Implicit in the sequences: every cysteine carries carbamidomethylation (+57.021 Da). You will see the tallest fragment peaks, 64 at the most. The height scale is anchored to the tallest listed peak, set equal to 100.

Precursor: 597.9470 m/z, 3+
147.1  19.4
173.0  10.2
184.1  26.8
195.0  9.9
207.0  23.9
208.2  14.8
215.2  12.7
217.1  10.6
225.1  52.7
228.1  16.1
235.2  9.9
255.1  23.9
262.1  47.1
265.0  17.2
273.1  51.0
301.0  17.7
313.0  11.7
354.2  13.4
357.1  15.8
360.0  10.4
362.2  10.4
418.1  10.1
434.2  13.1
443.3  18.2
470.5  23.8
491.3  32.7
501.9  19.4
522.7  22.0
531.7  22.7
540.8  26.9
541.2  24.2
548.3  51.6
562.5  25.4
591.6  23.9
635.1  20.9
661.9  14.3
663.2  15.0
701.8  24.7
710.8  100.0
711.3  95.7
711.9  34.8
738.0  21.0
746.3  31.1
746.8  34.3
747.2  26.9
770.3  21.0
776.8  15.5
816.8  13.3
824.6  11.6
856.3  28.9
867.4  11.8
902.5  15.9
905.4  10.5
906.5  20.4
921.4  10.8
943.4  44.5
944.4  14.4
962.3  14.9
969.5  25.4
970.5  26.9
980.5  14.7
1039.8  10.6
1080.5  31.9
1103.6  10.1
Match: GSGVAPGSVHSSSTGFDSR (99%)
Chemical formula: C73H114N24O29
Mass error: +0.5 ppm
Share of listed intensity explained: 29%
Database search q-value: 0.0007
Organism: Arabidopsis thaliana
Precursor neutral mass: 1790.819 Da
Residues the ladder does not order: G1-S2, G3-V4, P6-V9, S12-D17, S18-R19
Ion assignments: 262.1: y2+; 273.1: a4+; 301.0: b4+; 354.2: b5-H2O+; 357.1: b9++; 540.8: y10++; 710.8: y14++; 746.8: y15++; 824.6: y17++; 856.3: y8+; 943.4: y9+; 944.4: y9+ 13C; 1080.5: y10+

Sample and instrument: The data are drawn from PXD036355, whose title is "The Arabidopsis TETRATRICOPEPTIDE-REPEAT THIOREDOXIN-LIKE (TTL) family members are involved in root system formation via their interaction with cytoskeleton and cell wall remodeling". This one is from Arabidopsis thaliana. Experimental condition: material: seedlings (2-week-old); extract: anti-GFP immunoprecipitate. Digest: trypsin. Spectra were acquired on Orbitrap Fusion. Expect fragment mass errors of up to 0.5 m/z.